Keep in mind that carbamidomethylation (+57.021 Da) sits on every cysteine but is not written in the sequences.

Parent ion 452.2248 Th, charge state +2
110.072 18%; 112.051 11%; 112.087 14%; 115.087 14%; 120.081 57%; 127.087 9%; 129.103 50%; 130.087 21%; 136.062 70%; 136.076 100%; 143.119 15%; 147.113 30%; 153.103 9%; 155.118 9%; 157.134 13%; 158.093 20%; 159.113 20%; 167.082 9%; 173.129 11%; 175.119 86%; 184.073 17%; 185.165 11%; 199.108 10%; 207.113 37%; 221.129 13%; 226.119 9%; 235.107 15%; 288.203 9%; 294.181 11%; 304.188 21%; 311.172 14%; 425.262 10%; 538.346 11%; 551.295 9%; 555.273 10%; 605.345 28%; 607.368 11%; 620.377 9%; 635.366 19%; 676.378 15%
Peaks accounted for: 175.119 y1, 288.203 y2, 425.262 y3, 538.346 y4, 199.108 b2, 158.093 y1-NH3, 607.368 y5-H3PO4, 304.188 y5-H3PO4^2, 110.072 imm H, 112.087 imm R-NH3
Best match: TPS(+79.97)IHLR
Assignment confidence: 0.98
Mods: phosphorylation on S3; Chemical formula: C36H63N12O13P; Monoisotopic mass: 902.4375 Da; Precursor mass error: -2.7 ppm; Backbone bonds with an ion: 5 of 6; Observed mass: 902.435 Da

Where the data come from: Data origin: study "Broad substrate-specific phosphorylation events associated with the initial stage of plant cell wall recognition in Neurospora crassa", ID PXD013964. This one is from Neurospora crassa. Conditions of this sample: strain: FGSC 2489; genotype: wild type; medium: Vogel's salts, pre-grown on 2% sucrose; treatment: cellobiose; dose: 0.5%; time: 2 minute; extract: IMAC phosphopeptide enrichment. Run on Q Exactive.